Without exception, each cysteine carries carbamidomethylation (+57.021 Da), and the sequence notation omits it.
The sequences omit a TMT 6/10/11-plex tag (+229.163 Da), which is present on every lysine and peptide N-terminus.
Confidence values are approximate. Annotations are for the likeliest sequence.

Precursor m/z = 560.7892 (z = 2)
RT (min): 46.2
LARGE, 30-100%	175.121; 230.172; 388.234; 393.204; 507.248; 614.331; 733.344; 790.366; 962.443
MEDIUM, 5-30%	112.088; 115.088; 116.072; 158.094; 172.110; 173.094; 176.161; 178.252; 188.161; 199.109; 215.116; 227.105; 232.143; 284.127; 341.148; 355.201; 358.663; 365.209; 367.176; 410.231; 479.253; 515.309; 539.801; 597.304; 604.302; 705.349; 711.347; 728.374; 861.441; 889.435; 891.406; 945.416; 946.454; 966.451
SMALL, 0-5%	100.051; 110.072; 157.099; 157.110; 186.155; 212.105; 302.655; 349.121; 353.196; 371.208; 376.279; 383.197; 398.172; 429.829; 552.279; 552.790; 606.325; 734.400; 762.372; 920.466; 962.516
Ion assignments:
| m/z | ion |
|---|---|
| 112.088 | immonium R-NH3 |
| 157.099 | int(GV) |
| 157.110 | y1-H2O |
| 158.094 | y1-NH3 |
| 175.121 | y1 |
| 199.109 | int(PE-CO) |
| 212.105 | int(NP) |
| 215.116 | y2-NH3 |
| 227.105 | int(PE) |
| 230.172 | tag ion |
| 232.143 | y2 |
| 284.127 | int(PEG) |
| 341.148 | int(NPE) |
| 365.209 | a1 |
| 371.208 | y4-NH3 |
| 383.197 | int(PEGV) |
| 388.234 | y4 |
| 393.204 | b1 |
| 398.172 | int(NPEG) |
| 479.253 | a2 |
| 507.248 | b2 |
| 552.279 | parent-NH3++ |
| 597.304 | y6-NH3 |
| 604.302 | b3 |
| 614.331 | y6 |
| 705.349 | a4 |
| 711.347 | y7-NH3 |
| 728.374 | y7 |
| 733.344 | b4 |
| 762.372 | a5 |
| 790.366 | b5 |
| 861.441 | a6 |
| 889.435 | b6 |
| 946.454 | b7 |
Potential peptides:
1. M[Dioxidation]NPEGVGR - highly likely, 90%
Modifications: dioxidation on M1
Molecular formula: C42[13C]4H78N13[15N]O16S
Monoisotopic mass: 1119.5545 Da
Share of listed intensity explained: 67%
Protein match: Formate dehydrogenase, alpha subunit (Dhaf_4271, B8FUK6)
Position in protein: 803-810
Precursor neutral mass: 1119.564 Da

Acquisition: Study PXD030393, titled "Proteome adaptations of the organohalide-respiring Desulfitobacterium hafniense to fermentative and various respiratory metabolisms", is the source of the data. The sample under study is from Desulfitobacterium hafniense DCB-2. Recorded for this sample: strain: DCB-2; material: cells; extract: OFF-Gel peptide fraction; fraction: 07. Enzyme: trypsin. MS/MS on Orbitrap Fusion Lumos, fragmentation by HCD.